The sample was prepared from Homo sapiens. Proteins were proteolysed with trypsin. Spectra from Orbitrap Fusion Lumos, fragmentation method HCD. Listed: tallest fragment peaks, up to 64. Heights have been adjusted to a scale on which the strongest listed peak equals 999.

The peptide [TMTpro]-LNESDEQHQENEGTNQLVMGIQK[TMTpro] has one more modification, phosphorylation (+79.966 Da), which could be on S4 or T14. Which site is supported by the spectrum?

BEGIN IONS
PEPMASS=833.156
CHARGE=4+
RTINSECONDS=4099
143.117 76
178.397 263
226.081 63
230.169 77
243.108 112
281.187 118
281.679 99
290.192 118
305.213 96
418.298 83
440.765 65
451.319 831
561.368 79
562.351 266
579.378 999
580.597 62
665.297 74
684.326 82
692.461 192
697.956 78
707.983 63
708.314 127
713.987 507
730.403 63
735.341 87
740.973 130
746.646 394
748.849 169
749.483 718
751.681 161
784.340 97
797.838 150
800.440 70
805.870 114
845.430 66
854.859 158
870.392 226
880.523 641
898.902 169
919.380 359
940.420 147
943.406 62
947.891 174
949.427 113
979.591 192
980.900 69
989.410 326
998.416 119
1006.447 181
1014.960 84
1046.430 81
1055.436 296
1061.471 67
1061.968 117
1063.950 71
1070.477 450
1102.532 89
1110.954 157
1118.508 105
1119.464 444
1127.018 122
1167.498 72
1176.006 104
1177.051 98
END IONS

S4 fits b11²⁺ at 854.859, b12²⁺ at 919.380 and b13²⁺ at 947.891; the alternative, T14, fails to. The peptide is [TMTpro]-LNES[Phospho]DEQHQENEGTNQLVMGIQK[TMTpro]; the site is S4.

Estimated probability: 99%
Annotated peaks:
- y1, 451.319
- y2, 579.378
- y2²⁺, 290.192
- y3, 692.461
- y4, 749.483
- y5, 880.523
- y5²⁺, 440.765
- y6, 979.591
- b1, 418.298
- b5, 943.406
- b10²⁺, 797.838
- b11²⁺, 854.859
- b12²⁺, 919.380
- b13²⁺, 947.891
- b14²⁺, 998.416
- b15²⁺, 1055.436
- b16²⁺, 1119.464
- b17²⁺, 1176.006
- y2-H2O, 561.368
- y2-NH3, 562.351
- y2-NH3²⁺, 281.679
- b4-H3PO4, 730.403
- b5-H3PO4, 845.430
- b7-H3PO4, 1102.532
- b9-H3PO4²⁺, 684.326
- b10-H3PO4²⁺, 748.849
- b11-H3PO4²⁺, 805.870
- b12-H3PO4²⁺, 870.392
- b13-H3PO4²⁺, 898.902
- b14-H3PO4²⁺, 949.427
- b14-H2O²⁺, 989.410
- b15-H3PO4²⁺, 1006.447
- b15-H2O²⁺, 1046.430
- b16-H3PO4²⁺, 1070.477
- b16-NH3²⁺, 1110.954
- b17-H3PO4²⁺, 1127.018
- b17-NH3²⁺, 1167.498
- internal-NQ, 243.108
- intact tag, 305.213